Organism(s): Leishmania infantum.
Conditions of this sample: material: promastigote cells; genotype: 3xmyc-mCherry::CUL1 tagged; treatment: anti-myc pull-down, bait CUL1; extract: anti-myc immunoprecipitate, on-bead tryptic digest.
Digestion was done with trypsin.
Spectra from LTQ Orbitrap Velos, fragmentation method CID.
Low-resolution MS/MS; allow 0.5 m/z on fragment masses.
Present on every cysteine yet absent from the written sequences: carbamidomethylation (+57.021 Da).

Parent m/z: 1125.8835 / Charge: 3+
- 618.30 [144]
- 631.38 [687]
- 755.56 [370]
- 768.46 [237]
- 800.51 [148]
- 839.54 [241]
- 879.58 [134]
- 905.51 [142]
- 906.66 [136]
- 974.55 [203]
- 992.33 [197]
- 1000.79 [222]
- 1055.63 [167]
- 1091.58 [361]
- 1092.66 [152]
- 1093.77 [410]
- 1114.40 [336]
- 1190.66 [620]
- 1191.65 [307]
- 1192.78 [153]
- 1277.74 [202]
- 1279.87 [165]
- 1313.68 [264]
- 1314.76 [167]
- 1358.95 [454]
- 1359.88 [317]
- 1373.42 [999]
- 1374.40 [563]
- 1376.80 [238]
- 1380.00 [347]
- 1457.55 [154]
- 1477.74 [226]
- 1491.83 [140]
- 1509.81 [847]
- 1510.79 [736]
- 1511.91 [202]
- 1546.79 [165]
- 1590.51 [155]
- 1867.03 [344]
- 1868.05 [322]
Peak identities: 631.38 -> y6; 768.46 -> y7 +H; 839.54 -> y8 +A; 1313.68 -> y12; 1509.81 -> y14 +PV; 755.56 -> y14^2+; 1000.79 -> y19^2+; 1093.77 -> y21^2+ +SV; 1279.87 -> y25^2+; 1380.00 -> y27^2+ +SL; 618.30 -> b6; 905.51 -> b9 +SLS; 1091.58 -> b11 +SV; 1190.66 -> b12 +V; 1277.74 -> b13 +S; 1376.80 -> b14 +V; 1477.74 -> b15 +T; 1867.03 -> b19; 1373.42 -> b27^2+; 1457.55 -> b29^2+ +PA; 1491.83 -> y14-18; 800.51 -> b8-18; 974.55 -> b10-18 or y28^3+; 1092.66 -> b11 M+1; 1191.65 -> b12 M+1; 1314.76 -> y12 M+1; 1510.79 -> y14 M+1; 1868.05 -> b19 M+1
Peptide: QSS[Dehydrated]GLYSLSSVVSVTSSSQPVTCNVAHPATNTK (0.30); alternatively QS[Dehydrated]SGLYSLSSVVSVTSSSQPVTCNVAHPATNTK (0.30); alternatively QSSGLYS[Dehydrated]LSSVVSVTSSSQPVTCNVAHPATNTK (0.15); alternatively something else (0.25)
Same sequence; the site is what is uncertain.